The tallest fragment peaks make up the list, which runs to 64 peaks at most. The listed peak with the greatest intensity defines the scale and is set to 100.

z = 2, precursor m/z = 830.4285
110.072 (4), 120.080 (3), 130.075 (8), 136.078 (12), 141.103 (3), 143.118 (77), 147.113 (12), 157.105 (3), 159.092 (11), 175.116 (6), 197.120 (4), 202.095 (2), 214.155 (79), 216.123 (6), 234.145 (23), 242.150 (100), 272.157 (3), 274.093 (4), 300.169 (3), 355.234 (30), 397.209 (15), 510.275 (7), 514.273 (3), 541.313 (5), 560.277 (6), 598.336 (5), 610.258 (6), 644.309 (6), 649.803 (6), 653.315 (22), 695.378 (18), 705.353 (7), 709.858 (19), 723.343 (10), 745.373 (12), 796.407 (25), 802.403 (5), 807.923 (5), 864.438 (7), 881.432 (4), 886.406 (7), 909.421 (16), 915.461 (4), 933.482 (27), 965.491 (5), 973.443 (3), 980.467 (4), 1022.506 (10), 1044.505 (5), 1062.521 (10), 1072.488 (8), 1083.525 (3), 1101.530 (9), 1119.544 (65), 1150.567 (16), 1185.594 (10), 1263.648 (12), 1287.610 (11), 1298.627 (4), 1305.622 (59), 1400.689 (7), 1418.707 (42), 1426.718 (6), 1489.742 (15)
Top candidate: [+57.0215]-LALWGEHTGQLYSK
Est. probability: 80%
Could also be: -
Measured neutral mass: 1658.842 Da
Assignments: 110.07 imm H, 136.08 imm Y, 143.12 a1, 147.11 y1, 159.09 imm W, 214.16 a2, 234.15 y2, 242.15 b2, 300.17 int(LW), 355.23 b3, 397.21 y3, 541.31 b4, 560.28 y10^2, 598.34 b5, 644.31 y11-H2O^2, 653.32 y11^2, 695.38 y6, 705.35 b12-NH3^2, 709.86 y12^2, 745.37 y13^2, 864.44 b7, 915.46 y8-H2O, 933.48 y8, 965.49 b8, 1022.51 b9, 1044.51 y9-H2O, 1062.52 y9, 1101.53 y10-H2O, 1119.54 y10, 1150.57 b10, 1263.65 b11, 1287.61 y11-H2O, 1305.62 y11, 1400.69 y12-H2O, 1418.71 y12, 1426.72 b12, 1489.74 y13

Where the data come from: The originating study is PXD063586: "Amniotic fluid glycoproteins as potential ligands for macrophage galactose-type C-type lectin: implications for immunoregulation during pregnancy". The sample was sourced from Homo sapiens. Experimental condition: material: amniotic fluid. Cleavage enzyme: trypsin. MS instrument: Orbitrap Exploris 480.